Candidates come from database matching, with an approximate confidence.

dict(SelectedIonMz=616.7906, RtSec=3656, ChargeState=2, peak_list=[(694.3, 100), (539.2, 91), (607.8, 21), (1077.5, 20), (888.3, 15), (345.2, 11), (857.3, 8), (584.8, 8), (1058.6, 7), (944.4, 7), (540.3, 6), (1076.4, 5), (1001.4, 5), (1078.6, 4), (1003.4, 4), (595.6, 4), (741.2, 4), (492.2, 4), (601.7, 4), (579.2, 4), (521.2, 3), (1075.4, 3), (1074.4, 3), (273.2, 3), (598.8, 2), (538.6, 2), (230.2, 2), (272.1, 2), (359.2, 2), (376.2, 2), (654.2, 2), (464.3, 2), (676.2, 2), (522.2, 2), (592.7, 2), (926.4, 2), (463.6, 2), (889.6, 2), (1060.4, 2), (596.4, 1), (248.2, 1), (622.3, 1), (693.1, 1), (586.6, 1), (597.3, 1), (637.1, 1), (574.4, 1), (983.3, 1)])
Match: [+229.1629]-DFSDYSGGR
Confidence in the match: 99%
PTMs: a TMT 6/10/11-plex tag on the N-terminus; Chemical formula: C50[13C]4H78N13[15N]O19; Precursor error: -0.5 ppm; Explained intensity: 77%; Backbone bonds with an ion: 8 of 8; Organism: Paratrimastix pyriformis; Order not fixed by the main ion series: none
Fragment assignments: 272.1 = y(3)-NH3, 345.2 = b(1), 376.2 = y(4), 464.3 = a(2), 492.2 = b(2), 521.2 = y(5)-H2O, 539.2 = y(5), 540.3 = y(5) iso1, 579.2 = b(3), 607.8 = p-H2O++, 654.2 = y(6), 694.3 = b(4), 741.2 = y(7), 857.3 = b(5), 888.3 = y(8), 926.4 = b(6)-H2O, 944.4 = b(6), 1001.4 = b(7), 1058.6 = b(8)

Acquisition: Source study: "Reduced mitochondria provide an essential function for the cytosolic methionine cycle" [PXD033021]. This one is from Paratrimastix pyriformis. Sample conditions: material: cells; tmt channels: differential centrifugation subcellular fractions (LOPIT). Proteins were digested with trypsin. Acquisition: CID on Orbitrap Fusion. Fragment m/z values are accurate only to about 0.5.